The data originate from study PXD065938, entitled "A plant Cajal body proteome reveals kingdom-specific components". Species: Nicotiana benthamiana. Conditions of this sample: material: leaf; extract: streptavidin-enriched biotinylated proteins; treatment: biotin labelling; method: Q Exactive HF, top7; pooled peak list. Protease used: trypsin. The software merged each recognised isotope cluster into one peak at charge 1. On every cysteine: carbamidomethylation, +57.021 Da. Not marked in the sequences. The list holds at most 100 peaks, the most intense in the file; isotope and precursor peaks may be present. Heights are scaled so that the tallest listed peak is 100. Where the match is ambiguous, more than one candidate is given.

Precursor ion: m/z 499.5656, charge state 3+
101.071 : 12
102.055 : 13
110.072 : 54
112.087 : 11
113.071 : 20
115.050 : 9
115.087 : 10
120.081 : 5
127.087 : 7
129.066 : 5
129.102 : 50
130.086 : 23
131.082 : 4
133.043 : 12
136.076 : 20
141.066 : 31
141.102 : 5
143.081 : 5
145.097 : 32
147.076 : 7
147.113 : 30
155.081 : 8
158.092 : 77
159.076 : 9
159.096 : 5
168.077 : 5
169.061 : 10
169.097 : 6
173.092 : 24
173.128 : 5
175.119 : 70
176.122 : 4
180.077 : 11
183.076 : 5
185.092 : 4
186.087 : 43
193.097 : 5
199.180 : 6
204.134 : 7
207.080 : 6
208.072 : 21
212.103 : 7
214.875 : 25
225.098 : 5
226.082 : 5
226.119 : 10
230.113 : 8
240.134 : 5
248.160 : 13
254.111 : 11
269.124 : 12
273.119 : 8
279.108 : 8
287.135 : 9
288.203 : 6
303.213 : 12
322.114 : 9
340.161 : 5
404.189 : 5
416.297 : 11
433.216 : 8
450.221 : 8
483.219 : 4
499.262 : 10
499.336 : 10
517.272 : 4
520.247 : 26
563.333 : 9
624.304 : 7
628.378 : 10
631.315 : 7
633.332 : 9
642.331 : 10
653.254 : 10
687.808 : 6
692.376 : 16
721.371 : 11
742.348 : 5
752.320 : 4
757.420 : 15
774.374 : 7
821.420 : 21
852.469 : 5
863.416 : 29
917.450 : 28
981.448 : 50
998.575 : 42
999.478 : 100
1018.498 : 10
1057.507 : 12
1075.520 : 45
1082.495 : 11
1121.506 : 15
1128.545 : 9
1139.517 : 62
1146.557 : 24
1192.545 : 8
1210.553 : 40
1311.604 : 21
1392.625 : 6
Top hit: NATAGTCEEM(+15.99)IKR
Confidence: 0.99
PTMs: oxidation on M10; Chemical formula: C58H101N19O23S2; Monoisotopic mass: 1495.6759 Da; Precursor error: -0.6 ppm; Measured neutral mass: 1495.675 Da; Order not fixed by the main ion series: N1-A2
Peak labels:
mz,ion
102.055,immonium E
112.087,immonium R-NH3
133.043,immonium C(cam)
158.092,a2+
159.096,a2+ 13C
168.077,b2-H2O+
169.061,b2-NH3+
175.119,y1+
176.122,y1+ 13C
186.087,b2+
212.103,int(TAG-H2O)
230.113,int(TAG)
269.124,b3-H2O+
287.135,b3+
303.213,y2+
340.161,b4-H2O+
404.189,y10+++
416.297,y3+
499.336,y4-CH4SO+
563.333,y4+
628.378,y5-CH4SO+
692.376,y5+
757.420,y6-CH4SO+
821.420,y6+
917.450,y7-CH4SO+
981.448,y7+
1018.498,y8-CH4SO+
1075.520,y9-CH4SO+
1082.495,y8+
1121.506,y9-H2O+
1139.517,y9+
1146.557,y10-CH4SO+
1192.545,y10-H2O+
1210.553,y10+
1311.604,y11+